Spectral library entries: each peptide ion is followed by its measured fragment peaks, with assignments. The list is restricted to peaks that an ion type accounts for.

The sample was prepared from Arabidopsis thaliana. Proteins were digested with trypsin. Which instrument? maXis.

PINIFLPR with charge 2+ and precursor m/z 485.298
228.135 31.0 int(IN), 233.163 12.6 int(IF-CO), 255.144 37.9 y2-NH3
261.160 12.9 int(IF), 272.172 26.3 y2, 325.185 18.7 b3
341.216 12.2 int(INI), 368.228 16.4 y3-NH3, 374.243 15.0 int(IFL)
375.201 42.3 int(NIF), 438.273 7.4 b4, 515.299 10.9 y4-NH3
532.323 51.7 y4, 645.407 25.2 y5, 742.416 12.6 y6-NH3
759.452 100.0 y6, 855.511 6.2 y7-NH3, 872.532 23.9 y7
ID confidence: high

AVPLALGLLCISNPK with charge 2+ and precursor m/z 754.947
244.164 25.4 y2, 282.180 44.3 int(PLA), 428.212 10.2 y4-NH3
445.241 15.3 y4, 452.289 21.2 b5, 558.321 20.2 y5
565.369 16.6 b6, 669.893 40.9 y13++, 774.420 35.4 y7
887.504 25.2 y8, 944.524 100.0 y9, 1057.611 23.0 y10
1241.737 18.9 y12
ID confidence: high